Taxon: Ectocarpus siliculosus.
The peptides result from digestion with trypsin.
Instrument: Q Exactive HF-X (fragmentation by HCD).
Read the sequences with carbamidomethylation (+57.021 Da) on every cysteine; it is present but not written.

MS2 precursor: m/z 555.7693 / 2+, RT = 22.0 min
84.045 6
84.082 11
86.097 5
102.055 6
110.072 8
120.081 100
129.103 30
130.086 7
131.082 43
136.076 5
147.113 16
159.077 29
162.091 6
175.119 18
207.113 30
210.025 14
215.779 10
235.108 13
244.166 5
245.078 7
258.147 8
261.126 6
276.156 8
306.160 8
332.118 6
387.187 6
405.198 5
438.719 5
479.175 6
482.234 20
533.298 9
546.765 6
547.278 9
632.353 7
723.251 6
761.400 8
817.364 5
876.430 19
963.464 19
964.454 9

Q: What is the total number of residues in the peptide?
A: Residues: 9.

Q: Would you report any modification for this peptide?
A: Yes. Reportable: deamidation on Q8.

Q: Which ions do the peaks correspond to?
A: immonium E-H2O (84.045), immonium K-NH3 (84.082), immonium E (102.055), immonium F (120.081), y1-H2O (129.103), y1-NH3 (130.086), y1 (147.113), a2 (207.113), b2 (235.108), DE internal (245.078), y4-H2O²⁺ (258.147), y2 (276.156), b3-H2O (332.118), y3-H2O (387.187), y3 (405.198), y7²⁺ (438.719), b4 (479.175), y8²⁺ (482.234), y4 (533.298), p-H2O²⁺ (546.765), y5 (632.353), y6 (761.400), b7-H2O (817.364), y7 (876.430), y8 (963.464)

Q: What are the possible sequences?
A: FSDEVKEQ[Deamidated]K
Estimated probability: 99%
Competing matches: -

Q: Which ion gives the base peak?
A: m/z 120.081 = immonium F; the immonium ion of phenylalanine.

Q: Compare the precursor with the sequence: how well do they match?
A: Theory gives m/z 555.7693; the error is then 0.0 ppm.

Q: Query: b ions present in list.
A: b2 and b4.

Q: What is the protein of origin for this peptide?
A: Light harvesting complex protein (LHCP27, D7FKU2), residues 83 to 91.